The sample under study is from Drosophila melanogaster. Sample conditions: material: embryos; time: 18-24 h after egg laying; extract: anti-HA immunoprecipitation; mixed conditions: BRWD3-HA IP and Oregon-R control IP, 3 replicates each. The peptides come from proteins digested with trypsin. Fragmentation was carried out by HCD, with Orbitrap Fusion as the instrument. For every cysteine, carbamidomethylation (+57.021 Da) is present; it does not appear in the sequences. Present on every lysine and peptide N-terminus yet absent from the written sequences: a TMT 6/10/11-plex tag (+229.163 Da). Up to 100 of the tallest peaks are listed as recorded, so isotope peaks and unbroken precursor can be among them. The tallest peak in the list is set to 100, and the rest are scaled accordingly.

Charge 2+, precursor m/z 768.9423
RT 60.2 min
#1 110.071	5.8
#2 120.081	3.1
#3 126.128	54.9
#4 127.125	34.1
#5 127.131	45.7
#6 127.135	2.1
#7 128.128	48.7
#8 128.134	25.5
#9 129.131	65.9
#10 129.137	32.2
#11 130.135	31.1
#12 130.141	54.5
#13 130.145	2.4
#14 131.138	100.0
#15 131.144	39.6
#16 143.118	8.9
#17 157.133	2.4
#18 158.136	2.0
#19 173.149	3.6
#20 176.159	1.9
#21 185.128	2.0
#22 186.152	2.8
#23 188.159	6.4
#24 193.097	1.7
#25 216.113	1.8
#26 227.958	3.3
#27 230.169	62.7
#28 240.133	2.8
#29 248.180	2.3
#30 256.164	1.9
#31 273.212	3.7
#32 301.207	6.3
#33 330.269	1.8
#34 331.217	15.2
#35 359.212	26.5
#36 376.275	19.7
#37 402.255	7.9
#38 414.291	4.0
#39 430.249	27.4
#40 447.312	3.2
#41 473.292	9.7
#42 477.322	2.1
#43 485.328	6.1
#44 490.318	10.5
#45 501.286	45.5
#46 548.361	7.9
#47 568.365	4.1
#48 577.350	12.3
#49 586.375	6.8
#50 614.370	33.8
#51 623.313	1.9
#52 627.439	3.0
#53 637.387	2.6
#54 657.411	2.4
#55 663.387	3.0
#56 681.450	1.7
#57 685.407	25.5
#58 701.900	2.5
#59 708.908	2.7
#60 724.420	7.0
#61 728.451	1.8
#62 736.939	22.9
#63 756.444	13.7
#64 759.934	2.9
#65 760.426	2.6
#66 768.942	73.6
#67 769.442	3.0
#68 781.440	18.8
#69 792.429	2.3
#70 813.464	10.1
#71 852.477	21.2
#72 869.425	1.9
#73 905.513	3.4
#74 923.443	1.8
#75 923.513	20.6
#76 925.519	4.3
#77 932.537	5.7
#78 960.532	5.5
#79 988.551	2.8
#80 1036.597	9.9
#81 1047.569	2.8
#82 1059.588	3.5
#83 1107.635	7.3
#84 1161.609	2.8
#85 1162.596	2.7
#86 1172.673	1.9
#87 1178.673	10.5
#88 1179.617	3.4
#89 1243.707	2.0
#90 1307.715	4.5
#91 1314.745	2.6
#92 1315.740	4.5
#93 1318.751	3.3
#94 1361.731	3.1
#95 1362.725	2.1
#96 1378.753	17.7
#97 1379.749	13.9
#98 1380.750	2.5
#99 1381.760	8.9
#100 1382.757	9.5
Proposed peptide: EAALAAGFSNK
ID confidence: 99%
PTMs: only the fixed ones | Formula: C63[13C]8H115N15[15N]2O20 | Calculated monoisotopic mass: 1535.8713 Da | Mass error: -0.8 ppm | Intensity explained: 83% | Cleavages seen: 10 of 10 | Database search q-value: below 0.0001 | Organism: Drosophila melanogaster | Order not fixed by the main ion series: none
What each peak is: 120.08 [immonium F], 126.13 [reporter], 127.13 [reporter], 127.13 [reporter], 127.14 [reporter], 128.13 [reporter], 128.13 [reporter], 129.13 [reporter], 129.14 [reporter], 130.14 [reporter], 130.14 [reporter], 130.15 [reporter], 131.14 [reporter], 131.14 [reporter], 157.13 [int(AL-CO)], 185.13 [int(AL)], 230.17 [whole tag], 256.16 [int(AAL)], 331.22 [a1], 359.21 [b1], 376.28 [y1], 402.26 [a2], 430.25 [b2], 473.29 [a3], 490.32 [y2], 501.29 [b3], 577.35 [y3], 586.38 [a4], 614.37 [b4], 657.41 [a5], 685.41 [b5], 724.42 [y4], 728.45 [a6], 756.44 [b6], 759.93 [precursor-H2O++], 760.43 [precursor-NH3++], 768.94 [precursor++], 769.44 [precursor++ isotope], 781.44 [y5], 813.46 [b7], 852.48 [y6], 923.51 [y7], 932.54 [a8], 960.53 [b8], 1036.60 [y8], 1047.57 [b9], 1107.64 [y9], 1161.61 [b10], 1178.67 [y10]